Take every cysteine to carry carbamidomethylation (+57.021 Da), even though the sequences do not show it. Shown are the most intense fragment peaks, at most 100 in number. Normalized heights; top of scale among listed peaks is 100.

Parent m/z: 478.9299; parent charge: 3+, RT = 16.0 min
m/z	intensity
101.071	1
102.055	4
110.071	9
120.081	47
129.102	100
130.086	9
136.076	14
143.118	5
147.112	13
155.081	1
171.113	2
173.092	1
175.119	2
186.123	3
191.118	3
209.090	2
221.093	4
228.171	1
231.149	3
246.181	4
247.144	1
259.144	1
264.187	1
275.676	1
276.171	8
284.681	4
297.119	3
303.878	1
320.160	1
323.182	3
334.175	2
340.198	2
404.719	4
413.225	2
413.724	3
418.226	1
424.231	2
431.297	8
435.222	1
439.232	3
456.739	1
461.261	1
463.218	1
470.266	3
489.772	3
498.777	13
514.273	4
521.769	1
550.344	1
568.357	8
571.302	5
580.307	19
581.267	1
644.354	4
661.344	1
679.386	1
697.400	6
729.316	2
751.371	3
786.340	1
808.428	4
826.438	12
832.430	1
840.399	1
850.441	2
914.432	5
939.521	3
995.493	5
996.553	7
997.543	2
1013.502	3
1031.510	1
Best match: FKYGIEEHGKVK
How sure: almost certain
Mods: none
Chemical formula: C67H103N17O18
Calculated mass: 1433.7667 Da
Share of listed intensity explained: 84%
Bond coverage: 10 of 11
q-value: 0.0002
From protein: Gap junction alpha-1 protein (GJA1, P17302)
Position in protein: 135-146
Measured neutral mass: 1433.768 Da
Residues whose order the peaks leave open: G9-K10
Fragment matches:
147.112,y1+
246.181,y2+
431.297,y4+
568.357,y5+
284.681,y5++
697.400,y6+
826.438,y7+
413.724,y7++
939.521,y8+
470.266,y8++
996.553,y9+
498.777,y9++
580.307,y10++
644.354,y11++
276.171,b2+
439.232,b3+
129.102,y1-H2O+
130.086,y1-NH3+
228.171,y2-H2O+
679.386,y6-H2O+
340.198,y6-H2O++
808.428,y7-H2O+
404.719,y7-H2O++
461.261,y8-H2O++
489.772,y9-H2O++
571.302,y10-H2O++
259.144,b2-NH3+
143.118,int(GI-CO)
171.113,int(GI)
186.123,int(GK)
221.093,int(YG)
323.182,int(HGK)
334.175,int(YGI)
463.218,int(YGIE)
102.055,immonium E
110.071,immonium H
120.081,immonium F
136.076,immonium Y

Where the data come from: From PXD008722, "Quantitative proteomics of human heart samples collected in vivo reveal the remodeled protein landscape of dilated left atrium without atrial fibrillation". Sample: Homo sapiens. Sample conditions: material: right atrium biopsy; clinical group: mitral valve regurgitation; fraction: 1. The protein sample was treated with trypsin for digestion. Instrument and fragmentation method: Q Exactive, HCD.